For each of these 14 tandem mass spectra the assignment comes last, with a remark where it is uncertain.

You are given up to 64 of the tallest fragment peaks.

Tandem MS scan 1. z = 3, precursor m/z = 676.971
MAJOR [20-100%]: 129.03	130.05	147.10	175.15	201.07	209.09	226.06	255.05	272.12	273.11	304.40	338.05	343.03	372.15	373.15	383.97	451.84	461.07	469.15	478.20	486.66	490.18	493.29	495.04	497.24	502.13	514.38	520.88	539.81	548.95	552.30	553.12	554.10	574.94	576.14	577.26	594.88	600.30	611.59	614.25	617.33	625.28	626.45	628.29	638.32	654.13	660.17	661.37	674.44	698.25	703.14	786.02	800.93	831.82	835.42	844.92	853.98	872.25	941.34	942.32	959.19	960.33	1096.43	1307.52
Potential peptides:
#1 KPGGGDLPLHSAS(ph)DDETPR: strong, 90%
#2 KPGGGDLPLHS(ph)ASDDETPR: very weak, 10%
The doubt is over which residue is modified.
Elemental formula: C81H130N25O34P; Theoretical neutral mass: 2027.8950 Da
Peak identities, taking the likeliest candidate: {"175.15": "y1", "272.12": "y2", "373.15": "y3", "502.13": "y4", "617.33": "y5", "1307.52": "y11", "703.14": "y12^2", "469.15": "y12^3", "226.06": "b2", "625.28": "b7", "835.42": "b9", "486.66": "b10^2", "872.25": "y8-H3PO4", "1096.43": "y10-H3PO4", "548.95": "y10-H3PO4^2", "209.09": "b2-NH3", "255.05": "a3 or y2-NH3", "478.20": "b10-NH3^2 or b10-H2O^2", "600.30": "b13-H3PO4^2 or y5-NH3", "654.13": "y11^2 or y12-H3PO4^2", "698.25": "b14-NH3^2 or b14-H2O^2"}

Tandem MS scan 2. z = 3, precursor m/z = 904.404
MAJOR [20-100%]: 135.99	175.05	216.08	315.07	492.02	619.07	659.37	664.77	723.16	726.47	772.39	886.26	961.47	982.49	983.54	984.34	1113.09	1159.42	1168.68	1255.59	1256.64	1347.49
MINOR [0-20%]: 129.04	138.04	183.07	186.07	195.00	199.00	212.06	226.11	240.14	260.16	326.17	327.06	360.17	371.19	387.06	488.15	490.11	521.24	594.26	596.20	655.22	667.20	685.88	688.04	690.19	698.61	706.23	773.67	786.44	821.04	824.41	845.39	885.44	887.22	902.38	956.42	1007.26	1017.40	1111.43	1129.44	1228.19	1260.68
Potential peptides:
#1 HGS(ph)GAESDYENTQSGEPLLGLEGKR: very strong, 98%
Elemental formula: C109H172N33O46P; Theoretical neutral mass: 2710.1872 Da
Peak identities: {"175.05": "y1", "360.17": "y3", "659.37": "y6", "772.39": "y7", "885.44": "y8", "982.49": "y9", "1168.68": "y11", "1255.59": "y12", "698.61": "y19^3", "195.00": "b2", "490.11": "b5", "619.07": "b6", "706.23": "b7", "821.04": "b8", "1113.09": "b10", "664.77": "b12^2", "521.24": "b6-H3PO4", "688.04": "b7-H2O", "886.26": "b9-H3PO4", "1129.44": "b11-H3PO4", "961.47": "b18-H2O^2", "723.16": "b8-H3PO4 or b14-H3PO4^2", "1111.43": "y10 or y20^2", "135.99": "Imm-Y", "887.22": "b9-H3PO4 13C", "983.54": "y9 13C", "1256.64": "y12 13C"}

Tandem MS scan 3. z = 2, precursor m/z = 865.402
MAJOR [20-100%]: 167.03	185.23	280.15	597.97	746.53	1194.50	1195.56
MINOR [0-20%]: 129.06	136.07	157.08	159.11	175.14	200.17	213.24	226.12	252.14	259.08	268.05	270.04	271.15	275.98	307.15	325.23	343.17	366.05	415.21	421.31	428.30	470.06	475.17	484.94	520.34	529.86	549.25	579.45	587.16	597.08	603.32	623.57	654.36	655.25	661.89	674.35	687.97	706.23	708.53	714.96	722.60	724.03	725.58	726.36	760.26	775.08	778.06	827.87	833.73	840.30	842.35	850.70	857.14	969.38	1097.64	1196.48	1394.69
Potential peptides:
#1 S(ph)APSIPKENFSCLTR: moderate, 70%
#2 SAPS(ph)IPKENFSCLTR: very weak, 25%
The doubt is over which residue is modified.
Peak identities, taking the likeliest candidate: {"175.14": "y1", "275.98": "y2", "579.45": "y5", "726.36": "y6", "840.30": "y7", "969.38": "y8", "1097.64": "y9", "549.25": "y9^2", "1194.50": "y10", "597.97": "y10^2", "654.36": "y11^2", "1394.69": "y12", "746.53": "y13^2", "157.08": "y1-H2O", "259.08": "y2-NH3", "475.17": "y4-NH3", "325.23": "b4-H3PO4", "1195.56": "y10 13C"}

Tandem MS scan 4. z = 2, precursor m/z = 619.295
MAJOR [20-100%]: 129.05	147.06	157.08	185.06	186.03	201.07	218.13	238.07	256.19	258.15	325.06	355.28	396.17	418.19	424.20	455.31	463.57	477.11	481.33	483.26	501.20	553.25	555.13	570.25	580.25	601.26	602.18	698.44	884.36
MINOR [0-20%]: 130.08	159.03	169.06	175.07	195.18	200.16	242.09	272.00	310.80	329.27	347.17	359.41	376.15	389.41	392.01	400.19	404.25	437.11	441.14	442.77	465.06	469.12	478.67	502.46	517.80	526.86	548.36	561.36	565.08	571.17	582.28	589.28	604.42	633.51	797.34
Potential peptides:
#1 SPASVKS(ph)PGEAK: strong, 90%
#2 SPAS(ph)VKSPGEAK: very weak, 5%
The doubt is over which residue is modified.
Elemental formula: C49H85N14O21P; Theoretical neutral mass: 1236.5751 Da
Peak identities, taking the likeliest candidate: {"147.06": "y1", "218.13": "y2", "347.17": "y3", "404.25": "y4", "501.20": "y5", "185.06": "b2", "256.19": "b3", "129.05": "y1-H2O", "201.07": "y2-NH3", "483.26": "y5-H2O", "698.44": "y7-H3PO4", "797.34": "y8-H3PO4", "884.36": "y9-H3PO4", "238.07": "b3-H2O", "325.06": "b4-H2O", "424.20": "b5-H2O", "553.25": "b6-NH3", "157.08": "a2"}

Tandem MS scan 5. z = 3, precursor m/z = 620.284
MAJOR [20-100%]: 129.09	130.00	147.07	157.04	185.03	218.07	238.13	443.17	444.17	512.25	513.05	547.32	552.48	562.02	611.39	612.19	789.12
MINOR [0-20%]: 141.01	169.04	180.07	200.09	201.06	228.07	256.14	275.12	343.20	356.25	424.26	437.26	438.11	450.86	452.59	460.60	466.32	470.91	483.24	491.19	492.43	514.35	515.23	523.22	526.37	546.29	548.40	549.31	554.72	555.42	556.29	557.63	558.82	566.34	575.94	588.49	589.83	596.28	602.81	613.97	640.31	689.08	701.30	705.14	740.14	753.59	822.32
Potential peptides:
#1 SPASVKS(ph)PSEAKS(ph)PAGAK: moderate, 80%
#2 SPASVKSPS(ph)EAKS(ph)PAGAK: very weak, 15%
#3 SPAS(ph)VKSPSEAKS(ph)PAGAK: very weak, 5%
The doubt is over which residue is modified.
Peak identities, taking the likeliest candidate: {"147.07": "y1", "218.07": "y2", "275.12": "y3", "443.17": "y5", "185.03": "b2", "256.14": "b3", "343.20": "b4", "129.09": "y1-H2O", "200.09": "y2-H2O", "640.31": "y7-H3PO4", "157.04": "a2", "228.07": "a3", "512.25": "y6-H3PO4 or b11-H3PO4^2", "444.17": "y5 13C"}

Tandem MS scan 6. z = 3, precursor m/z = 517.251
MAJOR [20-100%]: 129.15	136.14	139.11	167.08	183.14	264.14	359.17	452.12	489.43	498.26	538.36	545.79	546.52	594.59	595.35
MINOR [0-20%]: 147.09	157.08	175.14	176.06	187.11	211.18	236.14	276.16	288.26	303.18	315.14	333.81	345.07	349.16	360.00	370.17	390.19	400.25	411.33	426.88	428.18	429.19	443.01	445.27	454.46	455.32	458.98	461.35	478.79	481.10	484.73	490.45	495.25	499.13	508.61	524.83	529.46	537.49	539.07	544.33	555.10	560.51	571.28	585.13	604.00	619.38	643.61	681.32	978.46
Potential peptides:
#1 S(ph)PPIPAKPRS(ph)PSR: strong, 95%
Elemental formula: C61H106N20O23P2; Theoretical neutral mass: 1548.7215 Da
Peak identities: {"175.14": "y1", "359.17": "y3", "390.19": "y6^2", "454.46": "y7^2", "978.46": "y8", "538.36": "y9^2", "643.61": "y11^2", "157.08": "y1-H2O", "428.18": "y4-H3PO4", "681.32": "y6-H3PO4", "445.27": "y7-H2O^2", "545.79": "y10-H3PO4^2", "167.08": "b2-H3PO4", "264.14": "b3-H3PO4", "489.43": "y9-H3PO4^2 or y8^2", "594.59": "y11-H3PO4^2 or y10^2", "484.73": "precursor-H3PO4^3"}

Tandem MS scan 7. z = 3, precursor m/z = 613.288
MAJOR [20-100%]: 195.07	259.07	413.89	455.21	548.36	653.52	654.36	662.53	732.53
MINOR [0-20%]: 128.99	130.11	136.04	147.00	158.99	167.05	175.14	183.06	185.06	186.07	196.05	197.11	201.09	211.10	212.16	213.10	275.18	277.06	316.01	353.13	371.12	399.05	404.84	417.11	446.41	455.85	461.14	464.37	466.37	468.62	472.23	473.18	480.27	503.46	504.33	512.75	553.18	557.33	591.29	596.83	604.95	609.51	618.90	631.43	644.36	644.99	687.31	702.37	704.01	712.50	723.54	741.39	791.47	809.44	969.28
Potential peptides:
#1 EM(ox)GTPLADT(ph)PTRPVTR: very strong, 98%
Elemental formula: C73H125N22O29PS; Theoretical neutral mass: 1836.8441 Da
Peak identities: {"175.14": "y1", "472.23": "y4", "413.89": "y7^2", "504.33": "y8^2", "702.37": "y12^2", "277.06": "b2", "809.44": "y7-NH3", "512.75": "y9-H3PO4^2", "548.36": "y10-H3PO4^2", "604.95": "y11-H3PO4^2", "704.01": "y13-H3PO4^2", "316.01": "b3-H2O", "417.11": "b4-H2O", "596.83": "b11-H2O^2", "259.07": "b2-H2O or y2-NH3", "455.21": "y4-NH3 or y8-H3PO4^2", "653.52": "y12-H3PO4^2 or y11^2", "732.53": "b13^2 or y14-H3PO4^2"}

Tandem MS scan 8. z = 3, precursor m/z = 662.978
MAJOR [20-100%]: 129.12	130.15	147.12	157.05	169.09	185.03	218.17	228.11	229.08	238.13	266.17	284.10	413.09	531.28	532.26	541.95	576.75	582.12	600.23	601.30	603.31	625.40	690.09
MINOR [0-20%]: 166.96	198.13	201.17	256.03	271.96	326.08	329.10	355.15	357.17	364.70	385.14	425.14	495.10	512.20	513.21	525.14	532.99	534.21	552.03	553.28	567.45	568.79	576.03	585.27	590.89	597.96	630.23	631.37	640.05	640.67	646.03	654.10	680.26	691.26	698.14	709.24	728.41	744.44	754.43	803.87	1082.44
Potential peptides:
#1 SPVEVKS(ph)PASVKSPS(ph)EAK: moderate, 65%
#2 SPVEVKS(ph)PASVKS(ph)PSEAK: very weak, 30%
The doubt is over which residue is modified.
Peak identities, taking the likeliest candidate: {"147.12": "y1", "218.17": "y2", "698.14": "y6", "185.03": "b2", "284.10": "b3", "413.09": "b4", "512.20": "b5", "129.12": "y1-H2O", "600.23": "y6-H3PO4", "625.40": "y12-H3PO4^2", "166.96": "b2-H2O", "266.17": "b3-H2O", "709.24": "b7-H3PO4", "355.15": "b7-H3PO4^2", "640.05": "b13-H3PO4^2", "157.05": "a2", "256.03": "a3", "590.89": "y11^2 or b16^3", "728.41": "y7-H3PO4 or b14-H2O^2", "601.30": "y6-H3PO4 13C"}

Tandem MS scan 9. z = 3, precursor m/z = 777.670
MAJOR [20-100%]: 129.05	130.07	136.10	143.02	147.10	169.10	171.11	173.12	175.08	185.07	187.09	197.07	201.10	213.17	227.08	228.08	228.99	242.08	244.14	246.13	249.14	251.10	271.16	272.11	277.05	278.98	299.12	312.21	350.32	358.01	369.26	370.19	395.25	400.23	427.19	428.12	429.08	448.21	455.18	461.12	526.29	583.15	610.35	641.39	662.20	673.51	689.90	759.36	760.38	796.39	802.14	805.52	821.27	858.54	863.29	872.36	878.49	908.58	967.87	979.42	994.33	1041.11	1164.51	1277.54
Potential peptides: none found

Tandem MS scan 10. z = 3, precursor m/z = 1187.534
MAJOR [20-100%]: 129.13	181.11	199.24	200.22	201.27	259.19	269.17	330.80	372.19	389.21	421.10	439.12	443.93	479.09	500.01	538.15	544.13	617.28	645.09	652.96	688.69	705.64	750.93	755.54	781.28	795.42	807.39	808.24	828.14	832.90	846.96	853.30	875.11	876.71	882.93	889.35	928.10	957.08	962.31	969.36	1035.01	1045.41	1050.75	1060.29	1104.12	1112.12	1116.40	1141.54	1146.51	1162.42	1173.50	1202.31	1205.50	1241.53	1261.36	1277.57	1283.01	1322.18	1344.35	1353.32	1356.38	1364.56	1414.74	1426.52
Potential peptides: unknown

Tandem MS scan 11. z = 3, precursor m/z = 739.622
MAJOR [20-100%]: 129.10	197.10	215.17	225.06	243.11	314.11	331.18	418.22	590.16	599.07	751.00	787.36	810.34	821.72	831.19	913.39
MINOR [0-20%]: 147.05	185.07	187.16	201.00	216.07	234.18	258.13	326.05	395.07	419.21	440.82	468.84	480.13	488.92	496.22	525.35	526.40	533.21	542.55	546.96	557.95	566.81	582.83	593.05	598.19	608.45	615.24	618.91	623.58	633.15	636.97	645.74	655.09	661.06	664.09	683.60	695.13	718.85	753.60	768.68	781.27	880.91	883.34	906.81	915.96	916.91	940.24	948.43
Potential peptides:
#1 LEAVS(ph)HTSDM(ox)HCGYGDSPSK: weak, 60%
#2 LEAVSHT(ph)SDM(ox)HCGYGDSPSK: very weak, 20%
#3 LEAVSHTS(ph)DM(ox)HCGYGDSPSK: very weak, 15%
The doubt is over which residue is modified.
Peak identities, taking the likeliest candidate: {"147.05": "y1", "234.18": "y2", "331.18": "y3", "418.22": "y4", "533.21": "y5", "590.16": "y6", "810.34": "y8", "913.39": "y9", "751.00": "y14^2", "243.11": "b2", "314.11": "b3", "129.10": "y1-H2O", "225.06": "b2-H2O", "215.17": "a2"}

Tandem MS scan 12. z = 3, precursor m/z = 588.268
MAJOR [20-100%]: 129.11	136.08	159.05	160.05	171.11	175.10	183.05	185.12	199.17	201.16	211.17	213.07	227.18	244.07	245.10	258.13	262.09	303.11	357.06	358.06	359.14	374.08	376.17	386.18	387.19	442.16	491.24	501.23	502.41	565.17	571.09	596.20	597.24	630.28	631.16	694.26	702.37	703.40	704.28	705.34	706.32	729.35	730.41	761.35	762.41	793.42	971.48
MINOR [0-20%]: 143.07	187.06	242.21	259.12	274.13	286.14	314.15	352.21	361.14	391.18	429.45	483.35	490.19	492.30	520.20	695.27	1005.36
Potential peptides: unassigned

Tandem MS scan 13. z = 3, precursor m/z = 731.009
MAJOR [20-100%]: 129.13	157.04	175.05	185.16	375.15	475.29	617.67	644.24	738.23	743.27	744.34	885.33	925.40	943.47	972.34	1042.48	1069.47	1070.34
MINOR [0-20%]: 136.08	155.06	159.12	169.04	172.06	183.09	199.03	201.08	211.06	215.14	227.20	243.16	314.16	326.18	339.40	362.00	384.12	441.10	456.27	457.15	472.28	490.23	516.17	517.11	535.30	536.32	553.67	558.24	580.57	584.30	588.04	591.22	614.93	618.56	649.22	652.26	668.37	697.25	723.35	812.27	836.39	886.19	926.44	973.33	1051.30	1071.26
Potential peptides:
#1 KPVTDCVIS(ph)VPSFFTDAER: strong, 85%
#2 KPVTDCVISVPS(ph)FFTDAER: very weak, 10%
The doubt is over which residue is modified.
Elemental formula: C94H148N23O33PS; Theoretical neutral mass: 2190.0068 Da
Peak identities, taking the likeliest candidate: {"175.05": "y1", "375.15": "y3", "490.23": "y4", "591.22": "y5", "738.23": "y6", "885.33": "y7", "972.34": "y8", "1069.47": "y9", "535.30": "y9^2", "668.37": "y11^2", "644.24": "b6", "743.27": "b7", "157.04": "y1-H2O", "925.40": "b9-H3PO4", "744.34": "b7 13C", "886.19": "y7 13C", "926.44": "b9-H3PO4 13C", "973.33": "y8 13C", "1070.34": "y9 13C"}

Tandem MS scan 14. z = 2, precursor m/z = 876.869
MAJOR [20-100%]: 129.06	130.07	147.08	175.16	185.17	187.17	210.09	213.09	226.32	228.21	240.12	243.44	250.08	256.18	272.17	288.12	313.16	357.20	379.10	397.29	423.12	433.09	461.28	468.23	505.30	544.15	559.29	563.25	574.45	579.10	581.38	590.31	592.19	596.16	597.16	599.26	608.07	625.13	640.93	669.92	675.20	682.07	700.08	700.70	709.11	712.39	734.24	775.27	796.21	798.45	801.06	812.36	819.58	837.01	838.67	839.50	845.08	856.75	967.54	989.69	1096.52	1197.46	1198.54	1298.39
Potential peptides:
#1 S(ph)GETTTEEEIKAFCK: moderate, 75%
#2 SGET(ph)TTEEEIKAFCK: very weak, 10%
#3 SGETT(ph)TEEEIKAFCK: very weak, 5%
The doubt is over which residue is modified.
Peak identities, taking the likeliest candidate: {"147.08": "y1", "250.08": "y2", "397.29": "y3", "468.23": "y4", "596.16": "y5", "967.54": "y8", "1096.52": "y9", "1197.46": "y10", "599.26": "y10^2", "1298.39": "y11", "129.06": "y1-H2O", "379.10": "y3-H2O", "357.20": "b4-H3PO4", "559.29": "b6-H3PO4", "1198.54": "y10 13C"}

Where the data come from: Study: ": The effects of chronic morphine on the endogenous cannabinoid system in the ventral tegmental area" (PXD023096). Sample from Rattus norvegicus. The data come from Orbitrap Fusion Lumos. The fragment scans are low resolution (about ±0.5 m/z).